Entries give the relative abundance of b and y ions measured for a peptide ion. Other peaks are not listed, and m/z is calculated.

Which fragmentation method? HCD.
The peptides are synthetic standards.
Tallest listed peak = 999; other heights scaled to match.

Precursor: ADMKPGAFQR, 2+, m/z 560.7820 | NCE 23
> [187.071, 18] [b2]
> [318.112, 41] [b3]
> [338.182, 25] [y6^2]
> [402.230, 117] [y7^2]
> [446.207, 61] [b4]
> [467.750, 719] [y8^2]
> [525.263, 30] [y9^2]
> [543.260, 26] [b5]
> [578.305, 26] [y5]
> [675.357, 999] [y6]
> [803.452, 25] [y7]

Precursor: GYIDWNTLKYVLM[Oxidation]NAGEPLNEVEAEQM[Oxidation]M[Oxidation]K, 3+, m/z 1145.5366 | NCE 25
> [147.113, 30] [y1]
> [221.092, 129] [b2]
> [221.095, 129] [y3^2]
> [294.148, 123] [y2]
> [334.176, 74] [b3]
> [441.184, 158] [y3]
> [449.203, 75] [b4]
> [569.242, 218] [y4]
> [635.282, 141] [b5]
> [698.285, 175] [y5]
> [725.831, 999] [y12^2]
> [749.325, 67] [b6]
> [769.322, 313] [y6]
> [790.353, 55] [y13^2]
> [807.405, 78] [b13^2]
> [850.373, 91] [b7]
> [898.365, 497] [y7]
> [899.945, 152] [b15^2]
> [963.457, 128] [b8]
> [997.433, 241] [y8]
> [1126.475, 184] [y9]
> [1236.576, 179] [y21^2]
> [1240.518, 300] [y10]
> [1254.615, 146] [b10]
> [1353.684, 390] [b11]
> [1450.655, 879] [y12]
> [1466.768, 171] [b12]
> [1579.698, 65] [y13]
> [1613.803, 74] [b13]
> [1636.719, 228] [y14]
> [1984.947, 88] [b17]

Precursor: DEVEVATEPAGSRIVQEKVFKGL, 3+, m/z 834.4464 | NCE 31
> [245.077, 999] [b2]
> [317.218, 195] [y3]
> [344.145, 482] [b3]
> [464.287, 176] [y4]
> [473.188, 454] [b4]
> [563.355, 46] [y5]
> [572.256, 118] [b5]
> [643.293, 49] [b6]
> [691.450, 37] [y6]
> [702.422, 12] [y12^2]
> [730.933, 26] [y13^2]
> [744.341, 22] [b7]
> [814.978, 640] [y15^2]
> [820.493, 18] [y7]
> [879.499, 165] [y16^2]
> [930.023, 482] [y17^2]
> [948.551, 20] [y8]
> [965.541, 925] [y18^2]
> [1015.076, 461] [y19^2]
> [1079.597, 397] [y20^2]
> [1129.131, 77] [y21^2]

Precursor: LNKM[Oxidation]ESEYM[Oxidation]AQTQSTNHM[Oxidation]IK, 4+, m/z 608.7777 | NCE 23
> [228.134, 121] [b2]
> [423.711, 31] [y7^2]
> [424.695, 140] [b7^2]
> [474.555, 118] [y12^3]
> [506.226, 209] [b8^2]
> [528.910, 474] [y13^3]
> [538.264, 193] [y9^2]
> [544.291, 30] [y4]
> [579.744, 192] [b9^2]
> [602.293, 496] [y10^2]
> [615.263, 102] [b10^2]
> [632.307, 69] [b5]
> [637.812, 999] [y11^2]
> [711.329, 759] [y12^2]
> [719.339, 43] [b6]
> [735.659, 223] [y18^3]
> [773.673, 365] [y19^3]
> [792.861, 450] [y13^2]
> [793.845, 143] [b13^2]
> [846.414, 89] [y7]
> [848.382, 273] [b7]
> [857.382, 100] [y14^2]
> [1011.445, 35] [b8]

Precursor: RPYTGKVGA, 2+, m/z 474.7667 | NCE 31
> [147.076, 243] [y2]
> [246.145, 128] [y3]
> [352.198, 132] [b6^2]
> [401.732, 618] [b7^2]
> [430.243, 203] [b8^2]
> [518.272, 142] [b4]
> [575.294, 499] [b5]
> [703.389, 999] [b6]
> [802.457, 131] [b7]

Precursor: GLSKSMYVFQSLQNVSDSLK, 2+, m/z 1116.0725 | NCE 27
> [347.229, 239] [y3]
> [386.240, 140] [b4]
> [462.256, 121] [y4]
> [473.272, 196] [b5]
> [549.288, 403] [y5]
> [604.312, 215] [b6]
> [648.356, 95] [y6]
> [762.399, 284] [y7]
> [767.376, 359] [b7]
> [866.444, 556] [b8]
> [890.458, 199] [y8]
> [986.478, 107] [b18^2]
> [987.504, 197] [y17^2]
> [1003.542, 219] [y9]
> [1013.512, 210] [b9]
> [1031.020, 211] [y18^2]
> [1090.574, 640] [y10]
> [1141.571, 261] [b10]
> [1218.632, 318] [y11]
> [1228.603, 87] [b11]
> [1341.687, 109] [b12]
> [1365.701, 999] [y12]
> [1464.769, 462] [y13]
> [1469.746, 99] [b13]
> [1627.833, 300] [y14]
> [1682.857, 176] [b15]
> [1758.873, 135] [y15]
> [1845.905, 213] [y16]

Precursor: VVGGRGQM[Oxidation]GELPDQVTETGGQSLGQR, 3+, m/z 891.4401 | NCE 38
> [175.119, 292] [y1]
> [199.144, 151] [b2]
> [303.178, 36] [y2]
> [360.199, 286] [y3]
> [469.288, 72] [b5]
> [473.283, 152] [y4]
> [494.237, 54] [b10^2]
> [560.315, 261] [y5]
> [654.368, 68] [b7]
> [688.374, 78] [y6]
> [745.395, 264] [y7]
> [801.404, 59] [b8]
> [802.417, 775] [y8]
> [858.425, 39] [b9]
> [903.464, 886] [y9]
> [987.468, 609] [b10]
> [1032.507, 380] [y10]
> [1100.552, 553] [b11]
> [1133.555, 999] [y11]
> [1232.623, 212] [y12]
> [1312.631, 91] [b13]
> [1360.682, 84] [y13]
> [1475.708, 57] [y14]
> [1572.761, 109] [y15]

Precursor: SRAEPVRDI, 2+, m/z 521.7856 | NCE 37
> [132.102, 69] [y1]
> [222.614, 23] [b4^2]
> [244.140, 221] [b2]
> [247.129, 111] [y2]
> [271.140, 129] [b5^2]
> [300.179, 51] [y5^2]
> [315.178, 74] [b3]
> [398.725, 326] [b7^2]
> [403.230, 61] [y3]
> [444.220, 852] [b4]
> [456.238, 461] [b8^2]
> [478.270, 41] [y8^2]
> [502.298, 46] [y4]
> [541.273, 188] [b5]
> [599.351, 999] [y5]
> [640.341, 404] [b6]
> [728.394, 185] [y6]
> [799.431, 757] [y7]

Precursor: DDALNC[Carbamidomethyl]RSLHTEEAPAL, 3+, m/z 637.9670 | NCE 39
> [132.102, 999] [y1]
> [203.139, 114] [y2]
> [231.061, 324] [b2]
> [300.192, 194] [y3]
> [302.098, 395] [b3]
> [371.229, 72] [y4]
> [591.770, 470] [b10^2]
> [642.294, 181] [b11^2]
> [706.815, 261] [b12^2]
> [771.336, 309] [b13^2]
> [806.855, 92] [b14^2]
> [845.357, 62] [b7]
> [932.389, 62] [b8]
> [1045.473, 320] [b9]
> [1182.532, 83] [b10]

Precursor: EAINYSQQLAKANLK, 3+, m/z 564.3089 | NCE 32
> [147.113, 330] [y1]
> [201.087, 403] [b2]
> [260.197, 127] [y2]
> [314.171, 20] [b3]
> [374.240, 128] [y3]
> [443.279, 70] [y8^2]
> [445.277, 252] [y4]
> [507.309, 142] [y9^2]
> [550.825, 877] [y10^2]
> [573.372, 207] [y5]
> [632.356, 796] [y11^2]
> [644.409, 425] [y6]
> [689.378, 999] [y12^2]
> [716.365, 76] [b13^2]
> [745.920, 199] [y13^2]
> [757.493, 375] [y7]
> [885.552, 223] [y8]
> [1013.610, 122] [y9]
> [1100.642, 264] [y10]
> [1118.548, 30] [b10]

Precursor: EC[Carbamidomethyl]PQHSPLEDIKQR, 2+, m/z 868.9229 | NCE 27
> [175.119, 46] [y1]
> [290.081, 54] [b2]
> [544.357, 110] [y4]
> [611.831, 74] [y10^2]
> [652.251, 84] [b5]
> [724.386, 999] [y12^2]
> [739.283, 114] [b6]
> [804.402, 99] [y13^2]
> [998.563, 347] [y8]
> [1085.595, 264] [y9]
> [1222.654, 105] [y10]

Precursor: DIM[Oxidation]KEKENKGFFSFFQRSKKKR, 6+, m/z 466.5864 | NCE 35
> [175.119, 854] [y1]
> [216.158, 28] [y3^2]
> [229.118, 105] [b2]
> [303.214, 173] [y2]
> [359.893, 142] [y8^3]
> [376.154, 18] [b3]
> [401.772, 44] [y6^2]
> [408.916, 145] [y9^3]
> [431.309, 63] [y3]
> [437.926, 261] [y10^3]
> [446.224, 26] [b11^3]
> [465.801, 395] [y7^2]
> [486.949, 255] [y11^3]
> [535.972, 61] [y12^3]
> [539.336, 999] [y8^2]
> [554.979, 104] [y13^3]
> [566.787, 46] [b9^2]
> [597.677, 43] [y14^3]
> [612.870, 481] [y9^2]
> [646.436, 27] [y5]
> [656.386, 681] [y10^2]
> [721.404, 68] [y17^3]
> [729.920, 232] [y11^2]
> [803.454, 35] [y12^2]
> [831.965, 73] [y13^2]